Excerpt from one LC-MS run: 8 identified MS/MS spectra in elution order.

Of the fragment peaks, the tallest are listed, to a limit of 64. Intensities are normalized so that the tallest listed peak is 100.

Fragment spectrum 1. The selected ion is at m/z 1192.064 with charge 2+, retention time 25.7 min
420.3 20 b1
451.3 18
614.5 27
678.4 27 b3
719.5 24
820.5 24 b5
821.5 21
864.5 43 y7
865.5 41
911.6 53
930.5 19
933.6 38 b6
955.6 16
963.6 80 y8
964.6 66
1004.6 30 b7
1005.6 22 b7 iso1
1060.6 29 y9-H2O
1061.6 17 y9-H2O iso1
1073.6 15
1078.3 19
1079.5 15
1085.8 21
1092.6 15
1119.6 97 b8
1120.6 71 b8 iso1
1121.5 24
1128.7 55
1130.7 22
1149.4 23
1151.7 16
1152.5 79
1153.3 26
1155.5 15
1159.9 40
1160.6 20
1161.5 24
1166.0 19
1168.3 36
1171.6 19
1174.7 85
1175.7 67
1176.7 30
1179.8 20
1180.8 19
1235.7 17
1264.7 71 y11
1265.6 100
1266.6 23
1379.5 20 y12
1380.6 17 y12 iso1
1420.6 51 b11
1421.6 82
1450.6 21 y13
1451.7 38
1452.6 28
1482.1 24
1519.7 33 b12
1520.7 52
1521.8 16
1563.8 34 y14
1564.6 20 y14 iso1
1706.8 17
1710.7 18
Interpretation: (tmtpro)-DEEAALADGEDVPYENSVR
Probability correct: 99%
Molecular formula: C94[13C]7H156N24[15N]2O40 | Share of listed intensity explained: 35% | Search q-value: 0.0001 | Organism: Homo sapiens | Order not shown by the fragments: G9-D11, P13-R19

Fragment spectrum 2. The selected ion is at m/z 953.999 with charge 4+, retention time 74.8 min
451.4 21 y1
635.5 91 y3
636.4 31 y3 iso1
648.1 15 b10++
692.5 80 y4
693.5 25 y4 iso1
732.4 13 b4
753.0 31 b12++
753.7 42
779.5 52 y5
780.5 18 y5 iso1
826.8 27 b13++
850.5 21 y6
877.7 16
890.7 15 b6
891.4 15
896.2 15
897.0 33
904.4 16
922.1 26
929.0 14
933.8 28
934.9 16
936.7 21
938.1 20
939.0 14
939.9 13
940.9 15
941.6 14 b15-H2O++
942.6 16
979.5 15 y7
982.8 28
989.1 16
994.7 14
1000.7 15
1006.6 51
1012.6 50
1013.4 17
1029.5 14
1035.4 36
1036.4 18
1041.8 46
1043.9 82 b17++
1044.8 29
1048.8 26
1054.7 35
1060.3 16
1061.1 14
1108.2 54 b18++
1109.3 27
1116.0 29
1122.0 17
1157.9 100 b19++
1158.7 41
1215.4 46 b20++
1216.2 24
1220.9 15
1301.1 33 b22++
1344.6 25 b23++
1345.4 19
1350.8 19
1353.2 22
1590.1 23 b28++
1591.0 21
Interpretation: (tmtpro)-LVSQTGPVHAPIFTM(ox)SVEVDGNSFEASGPSK(tmtpro)
Probability correct: 99%
Molecular formula: C156[13C]14H268N38[15N]4O54S | Share of listed intensity explained: 46% | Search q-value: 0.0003 | Organism: Homo sapiens | Order not shown by the fragments: L1-Q4, T5-G6, P7-A10, P11-I12, T14-V17, G21-N22, P29-S30

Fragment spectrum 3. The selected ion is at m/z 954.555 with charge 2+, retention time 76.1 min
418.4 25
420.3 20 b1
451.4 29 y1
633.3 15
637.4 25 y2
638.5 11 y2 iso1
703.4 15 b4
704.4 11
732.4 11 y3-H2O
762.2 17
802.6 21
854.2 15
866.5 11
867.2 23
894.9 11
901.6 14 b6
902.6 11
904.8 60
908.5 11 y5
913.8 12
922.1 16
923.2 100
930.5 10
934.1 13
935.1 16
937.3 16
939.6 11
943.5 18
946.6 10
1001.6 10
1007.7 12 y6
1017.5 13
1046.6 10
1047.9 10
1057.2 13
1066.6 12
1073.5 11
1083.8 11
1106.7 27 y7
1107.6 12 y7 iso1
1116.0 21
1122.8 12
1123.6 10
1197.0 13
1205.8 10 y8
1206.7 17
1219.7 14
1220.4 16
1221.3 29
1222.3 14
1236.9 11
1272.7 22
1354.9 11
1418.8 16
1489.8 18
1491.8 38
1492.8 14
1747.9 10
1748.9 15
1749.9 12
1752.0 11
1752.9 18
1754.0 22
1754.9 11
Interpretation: (tmtpro)-DAPDVVVSAIWK(tmtpro)
Probability correct: 90%
Molecular formula: C76[13C]14H144N16[15N]4O24 | Share of listed intensity explained: 18% | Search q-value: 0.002 | Organism: Homo sapiens | Order not shown by the fragments: A2-D4, S8-I10

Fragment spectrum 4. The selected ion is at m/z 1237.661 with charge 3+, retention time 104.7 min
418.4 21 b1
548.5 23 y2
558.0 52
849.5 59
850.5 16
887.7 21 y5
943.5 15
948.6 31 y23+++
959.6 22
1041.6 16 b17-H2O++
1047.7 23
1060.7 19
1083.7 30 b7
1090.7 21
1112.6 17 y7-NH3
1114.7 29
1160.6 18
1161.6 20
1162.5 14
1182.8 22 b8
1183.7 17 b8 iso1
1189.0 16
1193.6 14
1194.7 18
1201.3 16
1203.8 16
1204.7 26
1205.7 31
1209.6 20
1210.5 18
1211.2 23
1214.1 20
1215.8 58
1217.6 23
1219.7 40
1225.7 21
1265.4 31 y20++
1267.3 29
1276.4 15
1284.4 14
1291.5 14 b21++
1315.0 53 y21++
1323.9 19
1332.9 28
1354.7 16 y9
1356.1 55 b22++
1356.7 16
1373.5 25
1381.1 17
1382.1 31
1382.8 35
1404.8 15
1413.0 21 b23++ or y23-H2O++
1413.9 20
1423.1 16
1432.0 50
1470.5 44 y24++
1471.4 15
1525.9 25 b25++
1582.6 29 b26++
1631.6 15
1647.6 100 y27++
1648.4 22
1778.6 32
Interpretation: (tmtpro)-LPEQPVDVPSEIADSSMTRPQELPELPK(tmtpro)
Probability correct: 90%
Molecular formula: C151[13C]14H270N36[15N]4O53S | Share of listed intensity explained: 35% | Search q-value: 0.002 | Organism: Homo sapiens | Order not shown by the fragments: P2-Q4, V6-D7, P9-R19, P20-Q21, P24-E25, P27-K28

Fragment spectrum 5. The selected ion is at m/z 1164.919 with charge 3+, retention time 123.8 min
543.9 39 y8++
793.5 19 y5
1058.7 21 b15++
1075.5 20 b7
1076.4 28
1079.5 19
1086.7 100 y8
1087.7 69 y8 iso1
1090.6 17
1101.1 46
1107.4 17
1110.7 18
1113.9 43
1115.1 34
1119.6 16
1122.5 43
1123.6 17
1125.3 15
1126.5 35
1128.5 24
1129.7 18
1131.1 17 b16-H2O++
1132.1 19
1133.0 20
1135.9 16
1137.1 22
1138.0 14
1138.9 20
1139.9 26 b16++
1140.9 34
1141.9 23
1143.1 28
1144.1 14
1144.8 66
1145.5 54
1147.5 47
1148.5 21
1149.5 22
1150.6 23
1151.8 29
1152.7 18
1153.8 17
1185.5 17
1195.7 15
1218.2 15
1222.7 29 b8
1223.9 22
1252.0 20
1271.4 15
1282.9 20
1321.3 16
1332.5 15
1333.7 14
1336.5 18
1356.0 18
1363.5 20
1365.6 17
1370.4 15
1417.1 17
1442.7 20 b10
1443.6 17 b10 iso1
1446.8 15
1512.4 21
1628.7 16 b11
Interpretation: (tmtpro)-EENDLGLFGYWQTEEYQPPVAVDGK(tmtpro)
Probability correct: 90%
Molecular formula: C147[13C]14H236N32[15N]4O50 | Share of listed intensity explained: 25% | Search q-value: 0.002 | Organism: Homo sapiens | Order not shown by the fragments: E1-L7, G9-Y10, Q12-E15, P18-V20, A21-K25

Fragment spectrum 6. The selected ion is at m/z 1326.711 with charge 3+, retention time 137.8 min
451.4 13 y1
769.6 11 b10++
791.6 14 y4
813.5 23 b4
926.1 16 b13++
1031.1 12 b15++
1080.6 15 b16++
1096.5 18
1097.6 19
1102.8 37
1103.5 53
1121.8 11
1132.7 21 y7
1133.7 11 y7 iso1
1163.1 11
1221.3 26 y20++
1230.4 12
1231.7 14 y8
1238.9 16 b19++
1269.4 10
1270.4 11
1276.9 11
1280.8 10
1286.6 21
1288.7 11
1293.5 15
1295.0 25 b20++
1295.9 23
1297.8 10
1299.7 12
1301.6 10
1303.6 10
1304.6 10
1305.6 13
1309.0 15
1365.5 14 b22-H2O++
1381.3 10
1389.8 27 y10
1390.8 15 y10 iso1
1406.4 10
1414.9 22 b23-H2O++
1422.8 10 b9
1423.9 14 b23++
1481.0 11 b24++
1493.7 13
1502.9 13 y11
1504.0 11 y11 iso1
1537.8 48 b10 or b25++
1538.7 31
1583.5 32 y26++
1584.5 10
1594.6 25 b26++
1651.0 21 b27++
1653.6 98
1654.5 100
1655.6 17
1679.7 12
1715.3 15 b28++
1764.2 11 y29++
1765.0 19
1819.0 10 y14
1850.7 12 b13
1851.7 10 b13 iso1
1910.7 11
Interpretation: (tmtpro)-FFVDGQWTHDPSEPIVTSQLGTVNNIIQVK(tmtpro)
Probability correct: 99%
Molecular formula: C169[13C]14H283N41[15N]4O53 | Share of listed intensity explained: 44% | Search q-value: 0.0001 | Organism: Homo sapiens | Order not shown by the fragments: F2-D4, G5-H9, P11-E13, P14-I15, T17-Q19, G21-T22, N25-I26

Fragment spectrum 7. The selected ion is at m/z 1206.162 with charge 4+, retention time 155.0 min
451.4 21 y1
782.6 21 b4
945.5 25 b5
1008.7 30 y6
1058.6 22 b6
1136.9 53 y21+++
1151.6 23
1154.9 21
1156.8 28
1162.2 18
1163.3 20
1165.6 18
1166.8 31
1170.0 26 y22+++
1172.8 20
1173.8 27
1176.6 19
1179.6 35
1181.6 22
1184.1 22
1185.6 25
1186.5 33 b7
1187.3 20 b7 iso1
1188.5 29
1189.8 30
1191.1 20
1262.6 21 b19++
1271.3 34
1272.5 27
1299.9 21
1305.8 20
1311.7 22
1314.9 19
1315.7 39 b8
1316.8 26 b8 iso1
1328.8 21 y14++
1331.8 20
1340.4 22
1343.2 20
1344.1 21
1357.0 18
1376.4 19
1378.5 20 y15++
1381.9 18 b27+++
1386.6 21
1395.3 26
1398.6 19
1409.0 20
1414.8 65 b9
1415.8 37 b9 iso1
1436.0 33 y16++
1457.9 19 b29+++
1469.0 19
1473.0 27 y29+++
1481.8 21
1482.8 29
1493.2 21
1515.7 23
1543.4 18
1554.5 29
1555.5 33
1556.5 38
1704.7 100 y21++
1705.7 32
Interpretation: (tmtpro)-TNFDYLQEVPILTLDVNEDFK(tmtpro)DK(tmtpro)YESLVEK(tmtpro)
Probability correct: 99%
Molecular formula: C196[13C]28H350N40[15N]8O67 | Share of listed intensity explained: 40% | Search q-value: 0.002 | Organism: Homo sapiens | Order not shown by the fragments: N2-D4, P10-L14, N17-D19, F20-Y24, E25-L27, V28-E29

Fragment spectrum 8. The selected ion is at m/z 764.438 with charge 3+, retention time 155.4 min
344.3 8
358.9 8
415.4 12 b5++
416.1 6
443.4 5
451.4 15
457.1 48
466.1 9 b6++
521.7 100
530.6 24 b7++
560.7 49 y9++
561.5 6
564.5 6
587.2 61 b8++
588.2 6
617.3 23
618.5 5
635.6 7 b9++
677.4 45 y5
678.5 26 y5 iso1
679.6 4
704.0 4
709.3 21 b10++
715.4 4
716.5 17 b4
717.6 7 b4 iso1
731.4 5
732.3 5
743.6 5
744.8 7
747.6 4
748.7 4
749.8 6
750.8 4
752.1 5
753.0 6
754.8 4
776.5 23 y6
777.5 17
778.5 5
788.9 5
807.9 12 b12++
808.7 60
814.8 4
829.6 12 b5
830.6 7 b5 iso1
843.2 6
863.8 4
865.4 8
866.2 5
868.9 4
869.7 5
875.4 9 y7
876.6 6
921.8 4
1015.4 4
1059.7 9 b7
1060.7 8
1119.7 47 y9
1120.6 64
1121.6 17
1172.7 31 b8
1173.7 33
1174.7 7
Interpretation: (tmtpro)-QLAVLTELPFVVPFEER
Probability correct: 99%
Molecular formula: C102[13C]7H172N22[15N]2O29 | Share of listed intensity explained: 43% | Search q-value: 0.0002 | Organism: Homo sapiens | Order not shown by the fragments: Q1-V4, P13-R17

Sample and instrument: Material from Homo sapiens was analysed. HEK293T cells were subjected to Torin1 treatment or withdrawal of single amino acids, and newly synthesized proteins were labelled with azidohomoalanine, enriched on streptavidin and quantified by TMTpro 16plex. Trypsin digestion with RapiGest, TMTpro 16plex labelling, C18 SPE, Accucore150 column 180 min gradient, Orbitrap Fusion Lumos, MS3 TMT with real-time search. Recorded for this sample: strain: HEK293T; material: cultured cells; extract: AHA-labelled newly synthesized proteins, streptavidin enrichment. Protease used: trypsin. Recorded with CID fragmentation (instrument: Orbitrap Fusion Lumos). Fragments were measured at unit resolution, so match them within 0.5 m/z.